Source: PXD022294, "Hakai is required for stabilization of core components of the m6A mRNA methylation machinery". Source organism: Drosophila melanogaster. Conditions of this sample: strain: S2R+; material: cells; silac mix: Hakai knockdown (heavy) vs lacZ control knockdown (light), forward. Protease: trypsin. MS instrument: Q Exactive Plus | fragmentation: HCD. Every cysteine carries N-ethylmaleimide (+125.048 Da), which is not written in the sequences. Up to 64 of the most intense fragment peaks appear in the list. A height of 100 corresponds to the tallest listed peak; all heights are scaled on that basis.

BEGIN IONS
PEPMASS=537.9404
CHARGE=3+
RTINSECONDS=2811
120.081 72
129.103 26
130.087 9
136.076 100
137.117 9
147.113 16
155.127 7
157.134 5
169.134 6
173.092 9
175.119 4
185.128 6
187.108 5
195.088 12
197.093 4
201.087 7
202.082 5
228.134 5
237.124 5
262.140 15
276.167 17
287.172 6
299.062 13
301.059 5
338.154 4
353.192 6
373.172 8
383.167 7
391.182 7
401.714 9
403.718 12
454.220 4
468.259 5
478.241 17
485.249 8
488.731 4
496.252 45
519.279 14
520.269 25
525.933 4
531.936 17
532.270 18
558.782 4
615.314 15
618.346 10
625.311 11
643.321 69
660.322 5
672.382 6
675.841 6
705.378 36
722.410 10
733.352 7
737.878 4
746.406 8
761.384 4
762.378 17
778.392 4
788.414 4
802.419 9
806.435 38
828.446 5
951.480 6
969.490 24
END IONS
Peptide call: HGTSLFYTSVKEDK
Confidence: high
Other contenders: none
Elemental formula: C72H110N18O24 | Backbone bonds with an ion: 12 of 13 | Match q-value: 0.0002 | Species: Drosophila melanogaster | Measured neutral mass: 1610.799 Da
Fragment matches: imm F 120.08; y_1-H2O 129.10; y_1-NH3 130.09; imm Y 136.08; y_1 147.11; internal SV 187.11; b_2 195.09; y_2 262.14; y_6^2 353.19; y_3-H2O 373.17; b_4 383.17; y_3 391.18; y_7^2 403.72; b_8^2 454.22; a_5 468.26; b_5-H2O 478.24; y_8^2 485.25; b_9-H2O^2 488.73; b_5 496.25; y_4 519.28; precursor-H2O^3 531.94; precursor-H2O^3 M+1 532.27; y_9^2 558.78; y_5 618.35; b_6-H2O 625.31; b_6 643.32; b_12^2 675.84; y_6 705.38; b_13^2 733.35; y_13^2 737.88; y_7-H2O 788.41; y_8-H2O 951.48; y_8 969.49